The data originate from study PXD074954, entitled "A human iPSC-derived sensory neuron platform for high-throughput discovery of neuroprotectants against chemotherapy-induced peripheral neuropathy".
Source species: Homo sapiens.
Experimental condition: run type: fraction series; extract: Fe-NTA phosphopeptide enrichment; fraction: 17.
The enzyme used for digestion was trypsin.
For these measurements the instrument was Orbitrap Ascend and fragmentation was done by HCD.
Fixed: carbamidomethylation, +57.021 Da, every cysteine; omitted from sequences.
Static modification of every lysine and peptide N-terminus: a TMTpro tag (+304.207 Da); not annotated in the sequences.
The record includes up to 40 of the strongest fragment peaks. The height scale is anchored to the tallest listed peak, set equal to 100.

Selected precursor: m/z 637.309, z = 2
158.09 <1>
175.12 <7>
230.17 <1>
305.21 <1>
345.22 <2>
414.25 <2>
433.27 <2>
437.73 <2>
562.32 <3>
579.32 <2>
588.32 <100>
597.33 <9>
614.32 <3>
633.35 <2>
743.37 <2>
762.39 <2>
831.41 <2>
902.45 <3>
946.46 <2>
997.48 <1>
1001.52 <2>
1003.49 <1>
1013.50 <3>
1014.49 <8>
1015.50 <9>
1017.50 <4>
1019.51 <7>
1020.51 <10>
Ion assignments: 175.12 is y1 +R | 345.22 is y3 +AV | 433.27 is b1 +Q | 562.32 is b2 +E | 633.35 is b3 +A | 762.39 is b4 +E | 158.09 is y1-NH3 | 414.25 is y4-H3PO4 | 614.32 is y6-H3PO4 | 743.37 is y7-H3PO4 | 831.41 is b5-H3PO4 | 902.45 is b6-H3PO4 | 1001.52 is b7-H3PO4 | 588.32 is precursor-H3PO4^2 | 305.21 is cleaved tag
Peptide candidates:
- QEAES(+79.97)AVR (prob. 99%)
Chemical formula: C43[13C]7H86N13[15N]2O21P
Calculated monoisotopic mass: 1272.6036 Da
Cleavages seen: 6 of 7
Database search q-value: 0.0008
From protein: DnaJ homolog subfamily C member 11 (DNAJC11, Q9NVH1)
Precursor neutral mass: 1272.603 Da